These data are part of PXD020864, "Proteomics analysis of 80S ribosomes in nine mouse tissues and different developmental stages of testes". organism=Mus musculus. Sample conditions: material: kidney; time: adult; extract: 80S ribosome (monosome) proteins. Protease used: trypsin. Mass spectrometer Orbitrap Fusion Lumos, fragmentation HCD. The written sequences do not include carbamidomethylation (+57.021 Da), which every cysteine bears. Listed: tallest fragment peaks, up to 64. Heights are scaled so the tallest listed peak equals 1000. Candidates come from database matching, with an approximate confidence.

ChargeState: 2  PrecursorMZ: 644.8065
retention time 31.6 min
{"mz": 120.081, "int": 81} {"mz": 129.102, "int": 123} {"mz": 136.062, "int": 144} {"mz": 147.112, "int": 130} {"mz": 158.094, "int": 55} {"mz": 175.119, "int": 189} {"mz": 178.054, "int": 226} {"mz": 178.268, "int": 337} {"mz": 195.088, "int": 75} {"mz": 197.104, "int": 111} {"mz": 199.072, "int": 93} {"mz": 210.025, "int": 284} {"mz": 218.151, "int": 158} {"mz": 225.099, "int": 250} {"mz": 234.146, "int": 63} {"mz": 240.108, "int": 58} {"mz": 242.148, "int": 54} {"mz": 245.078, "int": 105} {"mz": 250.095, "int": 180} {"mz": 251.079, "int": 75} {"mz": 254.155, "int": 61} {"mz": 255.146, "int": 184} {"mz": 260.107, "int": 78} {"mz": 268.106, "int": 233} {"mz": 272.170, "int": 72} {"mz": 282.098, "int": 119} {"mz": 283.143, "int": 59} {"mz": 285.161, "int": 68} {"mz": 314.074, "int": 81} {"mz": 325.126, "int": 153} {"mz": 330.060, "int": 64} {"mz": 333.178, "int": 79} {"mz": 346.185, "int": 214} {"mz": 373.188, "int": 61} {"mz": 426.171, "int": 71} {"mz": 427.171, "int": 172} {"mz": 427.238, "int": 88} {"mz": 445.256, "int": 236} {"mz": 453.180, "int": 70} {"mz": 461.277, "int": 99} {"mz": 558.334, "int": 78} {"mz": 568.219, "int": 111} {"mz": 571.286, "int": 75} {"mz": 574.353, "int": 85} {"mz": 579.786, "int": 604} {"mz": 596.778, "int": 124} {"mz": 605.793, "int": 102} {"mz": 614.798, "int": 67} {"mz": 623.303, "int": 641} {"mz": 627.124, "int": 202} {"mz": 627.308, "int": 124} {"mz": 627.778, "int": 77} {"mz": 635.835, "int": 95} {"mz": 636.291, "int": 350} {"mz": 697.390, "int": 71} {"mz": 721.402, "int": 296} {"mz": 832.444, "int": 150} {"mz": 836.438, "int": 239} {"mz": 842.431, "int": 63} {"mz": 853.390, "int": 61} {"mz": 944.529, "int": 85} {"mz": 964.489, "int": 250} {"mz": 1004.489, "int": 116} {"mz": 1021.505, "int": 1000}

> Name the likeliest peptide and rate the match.
[Carbamyl]-SHGQDYLVGNR
ID confidence: 0.90
Other contenders: none found

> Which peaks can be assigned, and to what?
158.094 (y1-NH3) | 175.119 (y1) | 195.088 (internal HG) | 240.108 (a2) | 250.095 (b2-H2O) | 268.106 (b2) | 325.126 (b3) | 346.185 (y3) | 445.256 (y4) | 453.180 (b4) | 558.334 (y5) | 568.219 (b5) | 579.786 (y10++) | 636.291 (p-NH3++) | 721.402 (y6) | 836.438 (y7) | 964.489 (y8) | 1004.489 (y9-NH3) | 1021.505 (y9)

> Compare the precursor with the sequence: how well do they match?
The calculated m/z is 644.8051, so the error is +2.2 ppm.

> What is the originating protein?
Glutathione S-transferase A1 (Gsta1, P13745), residues 142 to 152; the same sequence is also encoded elsewhere (other genes: 3).

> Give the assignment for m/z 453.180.
m/z 453.180 is labelled b4, which refers to the first 4 residues (SHGQ), charge 1+.